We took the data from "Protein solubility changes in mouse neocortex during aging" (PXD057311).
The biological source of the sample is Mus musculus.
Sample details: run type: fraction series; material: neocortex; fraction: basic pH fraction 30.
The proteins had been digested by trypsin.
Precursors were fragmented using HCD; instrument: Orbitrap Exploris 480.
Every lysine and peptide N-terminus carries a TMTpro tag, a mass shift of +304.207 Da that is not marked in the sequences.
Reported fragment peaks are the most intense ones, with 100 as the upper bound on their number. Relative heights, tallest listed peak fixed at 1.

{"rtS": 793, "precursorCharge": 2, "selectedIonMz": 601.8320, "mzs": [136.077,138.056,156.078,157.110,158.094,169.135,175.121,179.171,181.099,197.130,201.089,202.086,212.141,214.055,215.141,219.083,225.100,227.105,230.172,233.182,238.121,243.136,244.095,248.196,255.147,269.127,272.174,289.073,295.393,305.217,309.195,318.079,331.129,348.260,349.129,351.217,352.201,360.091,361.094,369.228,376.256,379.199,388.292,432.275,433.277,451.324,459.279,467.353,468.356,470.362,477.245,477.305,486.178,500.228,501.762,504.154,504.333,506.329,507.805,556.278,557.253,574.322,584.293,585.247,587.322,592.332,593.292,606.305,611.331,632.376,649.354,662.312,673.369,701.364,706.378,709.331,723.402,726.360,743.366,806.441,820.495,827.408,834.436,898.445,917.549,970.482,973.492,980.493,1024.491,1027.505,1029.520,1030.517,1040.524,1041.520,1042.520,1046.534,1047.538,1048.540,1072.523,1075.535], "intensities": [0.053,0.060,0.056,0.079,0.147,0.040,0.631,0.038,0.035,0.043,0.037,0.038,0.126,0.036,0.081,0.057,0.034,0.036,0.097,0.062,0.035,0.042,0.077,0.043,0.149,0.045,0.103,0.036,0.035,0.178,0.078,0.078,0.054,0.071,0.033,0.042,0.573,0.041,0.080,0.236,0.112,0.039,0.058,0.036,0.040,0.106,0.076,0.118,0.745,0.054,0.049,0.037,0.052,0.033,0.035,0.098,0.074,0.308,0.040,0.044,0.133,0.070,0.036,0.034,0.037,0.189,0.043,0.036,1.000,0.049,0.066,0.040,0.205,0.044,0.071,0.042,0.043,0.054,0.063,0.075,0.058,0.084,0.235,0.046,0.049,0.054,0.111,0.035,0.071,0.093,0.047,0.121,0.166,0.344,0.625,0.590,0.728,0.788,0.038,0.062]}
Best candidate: ATDGGQPPR
Certainty: 0.99
Formula: C44[13C]7H84N14[15N]2O17
Calculated monoisotopic mass: 1201.6376 Da
Error: +9.9 ppm
Matched intensity: 34%
Bond coverage: 8 of 8
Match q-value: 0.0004
From protein: Protocadherin 9 (Pcdh9, F8VPK8)
Protein positions: 647-655
Observed mass: 1201.649 Da
Explained peaks: 157.110 y1-H2O+; 158.094 y1-NH3+; 175.121 y1+; 255.147 y2-NH3+; 272.174 y2+; 305.217 intact tag; 331.129 int(TDGG); 348.260 a1+; 351.217 y3-H2O+; 352.201 y3-NH3+; 369.228 y3+; 376.256 b1+; 477.305 b2+; 574.322 b3-H2O+; 592.332 b3+; 611.331 y6+; 649.354 b4+; 706.378 b5+; 709.331 y7-NH3+; 726.360 y7+; 806.441 a6+; 827.408 y8+; 834.436 b6+